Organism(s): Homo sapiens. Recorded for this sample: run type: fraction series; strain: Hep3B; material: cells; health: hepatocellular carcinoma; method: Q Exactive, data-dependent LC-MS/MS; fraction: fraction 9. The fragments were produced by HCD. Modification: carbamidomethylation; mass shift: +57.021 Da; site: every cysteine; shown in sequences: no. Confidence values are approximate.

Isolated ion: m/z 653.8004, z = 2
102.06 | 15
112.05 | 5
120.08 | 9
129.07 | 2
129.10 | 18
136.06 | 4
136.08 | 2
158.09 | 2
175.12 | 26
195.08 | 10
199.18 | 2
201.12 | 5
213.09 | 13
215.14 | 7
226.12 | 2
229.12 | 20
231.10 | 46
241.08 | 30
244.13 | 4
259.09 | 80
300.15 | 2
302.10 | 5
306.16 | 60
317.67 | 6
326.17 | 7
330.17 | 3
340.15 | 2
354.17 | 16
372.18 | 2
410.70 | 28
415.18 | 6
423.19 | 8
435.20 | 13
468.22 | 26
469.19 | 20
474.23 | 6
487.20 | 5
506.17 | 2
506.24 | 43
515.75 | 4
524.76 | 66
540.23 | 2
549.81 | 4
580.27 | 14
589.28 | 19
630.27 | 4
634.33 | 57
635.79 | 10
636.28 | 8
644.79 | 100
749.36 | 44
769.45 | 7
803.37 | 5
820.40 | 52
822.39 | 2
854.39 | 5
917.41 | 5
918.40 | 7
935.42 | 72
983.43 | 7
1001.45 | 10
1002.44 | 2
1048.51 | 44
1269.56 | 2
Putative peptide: EELDADKAEMR
Match confidence: almost certain, 99%
Calculated mass: 1305.5871 Da
Bond coverage: 10 of 10
Protein: ATP-binding cassette sub-family F member 2 (ABCF2, Q9UG63)
Location: 197-207
Species: Homo sapiens
Residues whose order the peaks leave open: none
Fragment ions:
644.79  prec-H2O++
259.09  b2
935.42  y8
524.76  y9++
306.16  y2
634.33  y5
820.40  y7
231.10  a2
1048.51  y9
749.36  y6
506.24  y4
241.08  b2-H2O
410.70  y7++
175.12  y1
468.22  y8++
229.12  internal LD
469.19  b4-H2O
589.28  y10++
354.17  b3-H2O
102.06  a1
580.27  y10-H2O++
435.20  y3
1001.45  b9
983.43  b9-H2O
918.40  y8-NH3
415.18  internal LDAD
317.67  y5++
803.37  y7-NH3
854.39  b8-H2O
201.12  internal LD-CO
917.41  y8-H2O
302.10  internal DAD
487.20  b4
244.13  internal DK
515.75  y9-H2O++
372.18  b3
300.15  internal LDA
158.09  y1-NH3
540.23  b5-H2O